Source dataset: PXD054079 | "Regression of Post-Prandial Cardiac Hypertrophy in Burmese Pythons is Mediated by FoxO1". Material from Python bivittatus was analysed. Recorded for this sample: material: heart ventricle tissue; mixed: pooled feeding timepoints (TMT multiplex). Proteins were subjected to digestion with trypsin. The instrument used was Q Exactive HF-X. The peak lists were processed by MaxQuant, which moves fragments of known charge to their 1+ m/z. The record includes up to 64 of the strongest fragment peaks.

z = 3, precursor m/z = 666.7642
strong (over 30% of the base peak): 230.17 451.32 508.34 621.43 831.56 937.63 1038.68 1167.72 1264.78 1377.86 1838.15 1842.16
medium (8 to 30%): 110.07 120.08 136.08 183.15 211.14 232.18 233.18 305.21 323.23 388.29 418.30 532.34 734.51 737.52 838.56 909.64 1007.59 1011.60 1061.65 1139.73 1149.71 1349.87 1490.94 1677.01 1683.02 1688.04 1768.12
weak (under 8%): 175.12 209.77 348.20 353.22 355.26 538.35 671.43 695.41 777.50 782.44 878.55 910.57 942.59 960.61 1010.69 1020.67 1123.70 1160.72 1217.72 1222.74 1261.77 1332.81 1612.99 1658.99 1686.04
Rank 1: (tmtpro)-K(tmtpro)TVTEPLIGK(tmtpro)
Confidence: 99%
Formula: C73[13C]21H163N15[15N]6O24
Error: +0.1 ppm
Explained intensity: 58%
Bonds covered: 9 of 9
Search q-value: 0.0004
Neutral mass: 1997.271 Da
Residues the ladder does not order: none
Labelled peaks:
m/z 183.15: PL-28 internal
m/z 211.14: PL internal
m/z 305.21: intact tag
m/z 451.32: y1
m/z 508.34: y2
m/z 621.43: y3
m/z 734.51: y4
m/z 737.52: b1
m/z 831.56: y5
m/z 838.56: b2
m/z 909.64: a3
m/z 937.63: b3
m/z 942.59: y6-18
m/z 960.61: y6
m/z 1010.69: a4
m/z 1020.67: b4-18
m/z 1038.68: b4
m/z 1061.65: y7
m/z 1139.73: a5
m/z 1149.71: b5-18
m/z 1160.72: y8
m/z 1167.72: b5
m/z 1261.77: y9
m/z 1264.78: b6
m/z 1349.87: a7
m/z 1377.86: b7
m/z 1490.94: b8